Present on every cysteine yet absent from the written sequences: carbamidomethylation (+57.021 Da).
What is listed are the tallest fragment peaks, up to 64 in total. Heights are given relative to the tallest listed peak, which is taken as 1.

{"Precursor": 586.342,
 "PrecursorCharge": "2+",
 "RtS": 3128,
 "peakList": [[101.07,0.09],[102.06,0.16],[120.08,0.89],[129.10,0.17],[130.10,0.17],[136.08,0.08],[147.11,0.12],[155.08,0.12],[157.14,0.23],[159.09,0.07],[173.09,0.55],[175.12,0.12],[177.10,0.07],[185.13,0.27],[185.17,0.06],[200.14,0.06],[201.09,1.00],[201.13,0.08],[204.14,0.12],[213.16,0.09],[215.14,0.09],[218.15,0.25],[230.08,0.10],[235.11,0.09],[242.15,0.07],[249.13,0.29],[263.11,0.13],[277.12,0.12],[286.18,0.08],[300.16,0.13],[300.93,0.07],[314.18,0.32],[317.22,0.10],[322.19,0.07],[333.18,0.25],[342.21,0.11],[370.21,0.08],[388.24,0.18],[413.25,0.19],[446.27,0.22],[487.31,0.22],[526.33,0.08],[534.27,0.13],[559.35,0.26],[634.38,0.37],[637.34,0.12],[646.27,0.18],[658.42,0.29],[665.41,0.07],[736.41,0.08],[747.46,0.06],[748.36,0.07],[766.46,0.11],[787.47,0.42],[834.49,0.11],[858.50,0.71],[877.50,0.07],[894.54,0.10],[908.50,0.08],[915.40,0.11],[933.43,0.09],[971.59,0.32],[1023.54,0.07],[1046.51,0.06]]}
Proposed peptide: AEIAEVLIDAK
Chance of being right: 0.99
Modifications: none
Calculated monoisotopic mass: 1170.6496 Da
Intensity explained: 54%
Bond coverage: 9 of 10
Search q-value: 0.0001
Neutral mass: 1170.669 Da
Order not fixed by the main ion series: A1-E2
Assignments: 102.06 = immonium E; 129.10 = y1-H2O; 147.11 = y1; 157.14 = internal IA-CO; 173.09 = a2; 185.13 = internal IA; 185.17 = internal VL-CO; 200.14 = y2-H2O; 201.09 = b2; 201.13 = y2-NH3; 213.16 = internal VL; 218.15 = y2; 286.18 = a3; 300.16 = internal AEV; 314.18 = b3; 333.18 = y3; 413.25 = internal IAEV; 446.27 = y4; 559.35 = y5; 658.42 = y6; 787.47 = y7; 858.50 = y8; 971.59 = y9

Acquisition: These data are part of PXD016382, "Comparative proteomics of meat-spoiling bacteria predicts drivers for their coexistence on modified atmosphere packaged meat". Experimental condition: material: bacterial cells; medium: meat simulation medium; time: exponential growth phase. The protein sample was treated with trypsin for digestion. Acquired on Q Exactive HF-X with HCD.